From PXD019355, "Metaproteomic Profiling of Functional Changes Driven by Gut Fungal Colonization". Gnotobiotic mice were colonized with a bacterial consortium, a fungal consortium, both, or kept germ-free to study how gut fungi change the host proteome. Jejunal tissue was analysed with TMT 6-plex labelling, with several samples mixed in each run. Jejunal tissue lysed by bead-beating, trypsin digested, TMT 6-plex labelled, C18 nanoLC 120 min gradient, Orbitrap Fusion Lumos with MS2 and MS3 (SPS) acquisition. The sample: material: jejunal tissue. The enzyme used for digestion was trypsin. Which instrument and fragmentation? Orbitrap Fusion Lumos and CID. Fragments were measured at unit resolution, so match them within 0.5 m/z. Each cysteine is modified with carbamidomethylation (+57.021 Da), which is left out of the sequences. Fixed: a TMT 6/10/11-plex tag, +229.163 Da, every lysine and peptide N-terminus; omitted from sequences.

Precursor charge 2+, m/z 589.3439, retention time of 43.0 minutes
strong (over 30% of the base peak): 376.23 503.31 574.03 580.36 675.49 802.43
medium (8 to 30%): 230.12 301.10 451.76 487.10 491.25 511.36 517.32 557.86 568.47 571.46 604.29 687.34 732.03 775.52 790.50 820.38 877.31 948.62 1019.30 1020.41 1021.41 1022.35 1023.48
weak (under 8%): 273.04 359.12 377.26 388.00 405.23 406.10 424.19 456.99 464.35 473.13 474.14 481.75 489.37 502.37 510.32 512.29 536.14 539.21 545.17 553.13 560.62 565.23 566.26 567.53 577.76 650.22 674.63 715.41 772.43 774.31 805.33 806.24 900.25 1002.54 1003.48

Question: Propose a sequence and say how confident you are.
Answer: ASDALDK [0.99]

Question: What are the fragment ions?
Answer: a1 (273.04), b1 (301.10), y1-NH3 (359.12), y1 (376.23), y1 M+1 (377.26), y2-NH3 (474.14), y2 (491.25), b3 (503.31), b4 (574.03), precursor-H2O++ (580.36), y3 (604.29), y4 (675.49), b5 (687.34), y5-H2O (772.43), y5 (790.50), b6 (802.43), y6 (877.31)